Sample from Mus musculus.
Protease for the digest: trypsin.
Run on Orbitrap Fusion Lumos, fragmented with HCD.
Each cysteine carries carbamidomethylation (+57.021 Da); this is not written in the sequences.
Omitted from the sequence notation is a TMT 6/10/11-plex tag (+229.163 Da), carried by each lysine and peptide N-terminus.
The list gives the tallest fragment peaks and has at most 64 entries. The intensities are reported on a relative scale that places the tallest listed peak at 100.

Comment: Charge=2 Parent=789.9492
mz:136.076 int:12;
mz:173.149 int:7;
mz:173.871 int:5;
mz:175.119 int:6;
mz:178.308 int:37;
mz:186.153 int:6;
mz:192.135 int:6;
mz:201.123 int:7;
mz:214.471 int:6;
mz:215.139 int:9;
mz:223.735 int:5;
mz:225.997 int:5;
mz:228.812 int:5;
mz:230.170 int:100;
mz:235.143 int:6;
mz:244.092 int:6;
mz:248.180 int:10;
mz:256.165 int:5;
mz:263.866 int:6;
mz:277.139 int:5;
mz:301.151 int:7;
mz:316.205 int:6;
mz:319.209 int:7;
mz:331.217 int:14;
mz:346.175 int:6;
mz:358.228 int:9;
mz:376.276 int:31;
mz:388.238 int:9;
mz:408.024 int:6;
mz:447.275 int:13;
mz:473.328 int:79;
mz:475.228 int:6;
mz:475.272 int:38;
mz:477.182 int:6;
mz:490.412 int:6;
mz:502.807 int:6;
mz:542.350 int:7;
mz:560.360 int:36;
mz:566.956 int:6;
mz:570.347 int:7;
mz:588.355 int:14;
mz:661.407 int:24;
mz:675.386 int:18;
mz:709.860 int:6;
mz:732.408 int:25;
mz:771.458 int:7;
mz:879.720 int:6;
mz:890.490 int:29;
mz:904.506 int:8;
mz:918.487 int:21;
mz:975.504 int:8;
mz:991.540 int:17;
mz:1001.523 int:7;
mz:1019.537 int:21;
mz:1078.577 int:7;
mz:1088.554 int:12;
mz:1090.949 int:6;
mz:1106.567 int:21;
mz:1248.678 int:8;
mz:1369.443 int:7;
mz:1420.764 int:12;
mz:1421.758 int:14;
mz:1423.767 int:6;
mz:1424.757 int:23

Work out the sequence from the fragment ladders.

The precursor ion at m/z 789.9492 carries charge 2+, so its neutral mass is 1577.884 Da.

From the C-terminus, the y series, with water plus one proton (19.018) as its origin:
y1 376.276: +357.258 = K(+229.16)
y2 473.328: +97.052 = P
y3 560.360: +87.032 = S
y4 661.407: +101.047 = T
y6 904.506: +243.099 = possibly D + Q, or E + N, or G + W (order not shown)
y7 991.540: +87.034 = S
y? 1248.678: +257.138 = possibly R + T (order not shown)
Intact peptide (MH+) less the final y ion: 330.21 = T with the terminal +229.16

Starting from a proton (1.007), the b series reads from the N-terminus:
b1 331.217: +330.210 = T with the terminal +229.16
b2 388.238: +57.021 = G
b3 475.272: +87.034 = S
b4 588.355: +113.083 = L/I
b5 675.386: +87.031 = S
b6 732.408: +57.022 = G
b7 918.487: +186.079 = W
b8 1019.537: +101.050 = T
b9 1106.567: +87.030 = S
Beyond the last b ion, up to the whole peptide (MH+, less water): 454.31 = possibly K(+229.16) + P (order not shown)

TGSLSGWTSPK, calculated mass 1577.882 Da, is the peptide that was matched. The masses do not tell L from I, so that choice is not read from the ladders.

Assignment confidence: almost certain, 99%
Peak labels: int(SL) at 201.123, intact tag at 230.170, b1 at 331.217, y1 at 376.276, b2 at 388.238, a3 at 447.275, y2 at 473.328, b3 at 475.272, y3-H2O at 542.350, y3 at 560.360, b4-H2O at 570.347, b4 at 588.355, y4 at 661.407, b5 at 675.386, b6 at 732.408, a7 at 890.490, y6 at 904.506, b7 at 918.487, y7 at 991.540, b8-H2O at 1001.523, b8 at 1019.537, a9 at 1078.577, b9-H2O at 1088.554, b9 at 1106.567, y10 at 1248.678